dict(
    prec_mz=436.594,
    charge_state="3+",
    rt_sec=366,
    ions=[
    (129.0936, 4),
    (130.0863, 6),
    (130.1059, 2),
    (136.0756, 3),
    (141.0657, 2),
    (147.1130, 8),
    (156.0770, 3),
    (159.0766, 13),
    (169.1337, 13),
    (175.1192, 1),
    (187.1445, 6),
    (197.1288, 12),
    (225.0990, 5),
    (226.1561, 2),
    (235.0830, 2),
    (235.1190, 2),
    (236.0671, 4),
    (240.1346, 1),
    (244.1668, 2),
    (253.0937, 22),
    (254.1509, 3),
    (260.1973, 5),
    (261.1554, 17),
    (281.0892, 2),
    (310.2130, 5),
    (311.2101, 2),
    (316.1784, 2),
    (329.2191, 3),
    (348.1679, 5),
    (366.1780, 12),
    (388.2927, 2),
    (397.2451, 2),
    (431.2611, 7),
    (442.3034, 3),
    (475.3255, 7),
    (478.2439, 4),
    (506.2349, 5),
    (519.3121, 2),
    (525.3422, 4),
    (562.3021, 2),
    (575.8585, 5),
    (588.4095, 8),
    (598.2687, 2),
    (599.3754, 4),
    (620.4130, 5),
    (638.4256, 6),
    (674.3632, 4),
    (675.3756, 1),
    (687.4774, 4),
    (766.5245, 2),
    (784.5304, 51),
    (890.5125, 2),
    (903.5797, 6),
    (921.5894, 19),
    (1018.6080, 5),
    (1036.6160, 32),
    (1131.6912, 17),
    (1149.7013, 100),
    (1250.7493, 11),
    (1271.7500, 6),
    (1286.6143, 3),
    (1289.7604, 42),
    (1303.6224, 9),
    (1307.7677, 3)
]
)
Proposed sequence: GTIDHPVLSKLK (99%)
PTMs: none; Monoisotopic mass: 1306.7609 Da; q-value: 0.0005; Measured neutral mass: 1306.760 Da
Interpreted peaks:
- 147.1130: y1+
- 260.1973: y2+
- 388.2927: y3+
- 475.3255: y4+
- 588.4095: y5+
- 687.4774: y6+
- 784.5304: y7+
- 921.5894: y8+
- 1036.6160: y9+
- 1149.7013: y10+
- 1250.7493: y11+
- 159.0766: b2+
- 130.0863: y1-NH3+
- 766.5245: y7-H2O+
- 903.5797: y8-H2O+
- 1018.6080: y9-H2O+
- 1131.6912: y10-H2O+
- 141.0657: b2-H2O+
- 254.1509: b3-H2O+
- 506.2349: b5-H2O+
- 244.1668: a3+
- 1307.7677: parent+
- 169.1337: PV-CO internal
- 197.1288: PV internal
- 225.0990: DH-CO internal
- 235.1190: HP internal
- 253.0937: DH internal
- 310.2130: PVL internal
- 311.2101: LSK-H2O internal
- 329.2191: LSK internal
- 366.1780: IDH internal
- 397.2451: PVLS internal
- 442.3034: LSKL internal
- 525.3422: PVLSK internal
- 638.4256: PVLSKL internal

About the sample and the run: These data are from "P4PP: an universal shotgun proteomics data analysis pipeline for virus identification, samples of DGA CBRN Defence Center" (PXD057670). Conditions of this sample: strain: Vero; material: cell culture supernatant; extract: SP3 bead-based trypsin digest. Proteolysis: trypsin. The mass spectrometer used for acquisition was Q Exactive.